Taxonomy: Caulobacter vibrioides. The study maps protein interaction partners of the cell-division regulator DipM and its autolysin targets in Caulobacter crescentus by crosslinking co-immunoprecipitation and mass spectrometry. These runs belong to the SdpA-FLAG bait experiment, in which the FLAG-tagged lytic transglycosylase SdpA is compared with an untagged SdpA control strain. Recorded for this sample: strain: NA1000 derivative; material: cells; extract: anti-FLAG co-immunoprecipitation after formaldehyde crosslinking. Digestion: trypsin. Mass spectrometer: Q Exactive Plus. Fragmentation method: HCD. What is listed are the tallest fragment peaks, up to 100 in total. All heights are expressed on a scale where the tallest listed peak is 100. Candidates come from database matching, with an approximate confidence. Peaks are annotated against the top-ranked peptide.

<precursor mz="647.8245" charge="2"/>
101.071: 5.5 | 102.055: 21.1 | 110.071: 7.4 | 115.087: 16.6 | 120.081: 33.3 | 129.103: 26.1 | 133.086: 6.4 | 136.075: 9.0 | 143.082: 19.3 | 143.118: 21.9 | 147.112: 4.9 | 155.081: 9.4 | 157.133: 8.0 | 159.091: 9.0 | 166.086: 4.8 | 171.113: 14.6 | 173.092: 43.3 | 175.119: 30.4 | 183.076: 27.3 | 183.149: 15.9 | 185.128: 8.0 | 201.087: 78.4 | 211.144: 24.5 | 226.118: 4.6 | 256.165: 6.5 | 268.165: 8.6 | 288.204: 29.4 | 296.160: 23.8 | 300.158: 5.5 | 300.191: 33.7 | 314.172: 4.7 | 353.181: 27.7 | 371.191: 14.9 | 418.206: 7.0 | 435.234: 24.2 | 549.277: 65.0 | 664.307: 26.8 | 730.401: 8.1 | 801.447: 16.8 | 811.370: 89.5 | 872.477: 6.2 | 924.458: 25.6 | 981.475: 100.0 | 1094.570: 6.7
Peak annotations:
ion	m/z
y1 +R	175.119
y3 +PY	435.234
y4 +N	549.277
y5 +D	664.307
y6 +F	811.370
y7 +L	924.458
y8 +G	981.475
y9 +I	1094.570
b2 +EA	201.087
b3 +I	314.172
b4 +G	371.191
y3-NH3	418.206
b2-H2O	183.076
b3-H2O	296.160
b4-H2O	353.181
a1	102.055
a2	173.092
internal IG-CO	143.118
internal AI-CO	157.133
internal IG	171.113
internal AI	185.128
imm(F)	120.081
imm(Y)	136.075
Likeliest peptide: EAIGLFDNPYR (confidence 99%)
Modified residues: none | Theoretical neutral mass: 1293.6354 Da | Precursor error: -0.7 ppm | Share of listed intensity explained: 73% | Bond coverage: 8 of 10 | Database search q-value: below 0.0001 | Protein: beta-glucosidase (CCNA_01162, A0A0H3C5R6) | Protein's organism: Caulobacter vibrioides | Observed mass: 1293.634 Da | Order taken from the database: E1-A2, P9-Y10